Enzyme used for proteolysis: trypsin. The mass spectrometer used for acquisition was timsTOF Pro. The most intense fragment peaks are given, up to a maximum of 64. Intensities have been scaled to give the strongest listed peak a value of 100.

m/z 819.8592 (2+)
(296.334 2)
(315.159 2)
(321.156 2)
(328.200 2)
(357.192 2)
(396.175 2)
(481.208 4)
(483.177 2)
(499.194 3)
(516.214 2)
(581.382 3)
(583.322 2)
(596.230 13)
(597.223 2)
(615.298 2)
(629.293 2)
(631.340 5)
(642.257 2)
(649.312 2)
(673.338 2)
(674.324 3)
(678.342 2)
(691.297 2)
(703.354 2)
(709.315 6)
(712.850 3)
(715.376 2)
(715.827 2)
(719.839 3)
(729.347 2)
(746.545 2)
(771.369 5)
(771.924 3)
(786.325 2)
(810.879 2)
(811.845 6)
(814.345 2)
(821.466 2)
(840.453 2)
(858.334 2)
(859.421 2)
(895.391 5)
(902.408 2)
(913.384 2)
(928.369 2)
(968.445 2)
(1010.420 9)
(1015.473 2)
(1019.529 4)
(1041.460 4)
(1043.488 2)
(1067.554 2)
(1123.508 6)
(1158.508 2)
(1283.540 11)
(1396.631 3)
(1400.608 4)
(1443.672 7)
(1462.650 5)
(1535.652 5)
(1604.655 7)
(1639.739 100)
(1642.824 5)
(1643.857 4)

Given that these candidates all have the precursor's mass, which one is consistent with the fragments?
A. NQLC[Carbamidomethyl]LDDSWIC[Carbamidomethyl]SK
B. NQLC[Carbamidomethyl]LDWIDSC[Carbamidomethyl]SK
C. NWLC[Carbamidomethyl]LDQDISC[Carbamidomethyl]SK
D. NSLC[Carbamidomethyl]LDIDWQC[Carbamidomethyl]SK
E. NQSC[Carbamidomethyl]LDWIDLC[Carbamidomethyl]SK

B
The counts of b and y ions that match are 6 for A, 11 for B, 3 for C, 0 for D and 1 for E.

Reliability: very high
Fragment matches:
328.200  a3
481.208  y4
499.194  b4-NH3
516.214  b4
596.230  y5
691.297  y6-H2O
709.315  y6
895.391  y7
913.384  b7-NH3
1010.420  y8
1043.488  b8
1123.508  y9
1158.508  b9
1283.540  y10
1396.631  y11